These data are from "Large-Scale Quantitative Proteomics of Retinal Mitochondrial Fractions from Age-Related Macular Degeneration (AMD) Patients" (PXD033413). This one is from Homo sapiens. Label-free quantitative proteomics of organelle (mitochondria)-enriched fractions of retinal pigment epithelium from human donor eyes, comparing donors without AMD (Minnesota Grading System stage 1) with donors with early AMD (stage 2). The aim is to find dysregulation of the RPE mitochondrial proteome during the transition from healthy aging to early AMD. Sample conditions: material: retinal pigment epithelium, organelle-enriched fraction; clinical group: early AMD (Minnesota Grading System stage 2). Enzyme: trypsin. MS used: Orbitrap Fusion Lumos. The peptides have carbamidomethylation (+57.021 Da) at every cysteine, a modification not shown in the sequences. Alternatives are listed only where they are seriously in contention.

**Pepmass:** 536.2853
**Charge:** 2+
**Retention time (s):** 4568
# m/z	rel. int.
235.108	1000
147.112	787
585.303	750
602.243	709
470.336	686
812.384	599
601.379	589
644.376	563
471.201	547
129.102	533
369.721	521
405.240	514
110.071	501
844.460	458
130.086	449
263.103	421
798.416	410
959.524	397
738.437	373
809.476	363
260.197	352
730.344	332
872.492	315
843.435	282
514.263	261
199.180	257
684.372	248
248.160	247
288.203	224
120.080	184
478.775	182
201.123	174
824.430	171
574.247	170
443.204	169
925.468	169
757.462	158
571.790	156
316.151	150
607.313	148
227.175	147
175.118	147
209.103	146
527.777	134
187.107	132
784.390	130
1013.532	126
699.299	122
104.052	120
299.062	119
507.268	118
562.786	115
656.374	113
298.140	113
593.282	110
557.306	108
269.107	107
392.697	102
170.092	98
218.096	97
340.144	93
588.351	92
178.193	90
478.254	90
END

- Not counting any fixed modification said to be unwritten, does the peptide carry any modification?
  No, there is none to report.

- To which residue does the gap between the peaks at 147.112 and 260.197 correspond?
  The peaks are 113.085 apart, matching leucine or isoleucine (L/I) with residue mass 113.084.

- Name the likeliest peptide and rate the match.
  DFAHMPLLK (confidence 0.99)

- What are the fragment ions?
  immonium M 104.052; immonium H 110.071; immonium F 120.080; y1-H2O 129.102; y1-NH3 130.086; y1 147.112; internal-LL-CO 199.180; internal-AH 209.103; internal-LL 227.175; a2 235.108; y2 260.197; b2 263.103; internal-HM 269.107; internal-AHM 340.144; y6(2+) 369.721; y7(2+) 405.240; a4 443.204; y4 470.336; b4 471.201; y8(2+) 478.775; precursor-NH3(2+) 527.777; a5 574.247; y5 601.379; b5 602.243; b6 699.299; y6 738.437; a7 784.390; y7 809.476; b7 812.384; b8 925.468
Likely also present: ISDIGLADLR [z=2] - y1 175.118; b2 201.123; y2 288.203; b3 316.151; y6 644.376; y7 757.462; y8 872.492; y9 959.524